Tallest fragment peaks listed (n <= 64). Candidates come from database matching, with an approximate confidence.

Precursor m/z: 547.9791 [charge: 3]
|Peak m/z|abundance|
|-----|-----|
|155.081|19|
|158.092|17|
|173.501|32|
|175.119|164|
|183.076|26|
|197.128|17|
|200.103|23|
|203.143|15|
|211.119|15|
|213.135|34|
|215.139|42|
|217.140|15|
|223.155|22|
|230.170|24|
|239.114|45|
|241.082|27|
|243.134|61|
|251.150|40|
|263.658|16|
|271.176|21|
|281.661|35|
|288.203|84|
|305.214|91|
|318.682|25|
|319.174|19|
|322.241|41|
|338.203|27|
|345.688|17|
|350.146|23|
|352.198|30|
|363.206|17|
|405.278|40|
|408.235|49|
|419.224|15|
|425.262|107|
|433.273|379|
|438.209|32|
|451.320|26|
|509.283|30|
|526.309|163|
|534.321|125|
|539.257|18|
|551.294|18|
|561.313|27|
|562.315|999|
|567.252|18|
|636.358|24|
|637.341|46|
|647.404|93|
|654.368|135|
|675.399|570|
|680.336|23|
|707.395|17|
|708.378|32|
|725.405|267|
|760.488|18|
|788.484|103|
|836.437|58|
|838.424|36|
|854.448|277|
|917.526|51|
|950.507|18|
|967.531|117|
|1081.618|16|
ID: (+304.21)-QELLEAQTHIR, probability 99%
Molecular formula: C65[13C]7H121N19[15N]2O22; Calculated monoisotopic mass: 1640.9171 Da; Precursor error: -1.0 ppm; Intensity explained: 90%; Bonds covered: 10 of 10; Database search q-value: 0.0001; Protein: Dehydrogenase/reductase SDR family member 11 (Dhrs11, G3V978); Residues: 252-262; Protein's organism: Rattus norvegicus; Residues whose order the peaks leave open: none
Ion assignments: 175.119 y1, 288.203 y2, 425.262 y3, 213.135 y3^2, 526.309 y4, 263.658 y4^2, 654.368 y5, 725.405 y6, 363.206 y6^2, 854.448 y7, 967.531 y8, 433.273 b1, 562.315 b2, 675.399 b3, 788.484 b4, 917.526 b5, 158.092 y1-NH3, 271.176 y2-NH3, 408.235 y3-NH3, 509.283 y4-NH3, 636.358 y5-H2O, 637.341 y5-NH3, 318.682 y5-H2O^2, 319.174 y5-NH3^2, 707.395 y6-H2O, 708.378 y6-NH3, 836.437 y7-H2O, 950.507 y8-NH3, 405.278 a1, 534.321 a2, 647.404 a3, 760.488 a4, 200.103 AQ internal, 211.119 TH-CO internal, 215.139 EL-CO internal, 223.155 HI-CO internal, 239.114 TH internal, 243.134 EL internal, 251.150 HI internal, 352.198 THI internal, 438.209 AQTH internal, 305.214 tag ion

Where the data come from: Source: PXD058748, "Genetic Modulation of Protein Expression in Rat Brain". Source organism: Rattus norvegicus. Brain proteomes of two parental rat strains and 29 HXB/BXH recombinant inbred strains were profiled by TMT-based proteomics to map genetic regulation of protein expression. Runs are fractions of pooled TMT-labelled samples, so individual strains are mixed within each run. Sample details: material: whole brain. Cleaved with trypsin. Acquired on Orbitrap Fusion with HCD.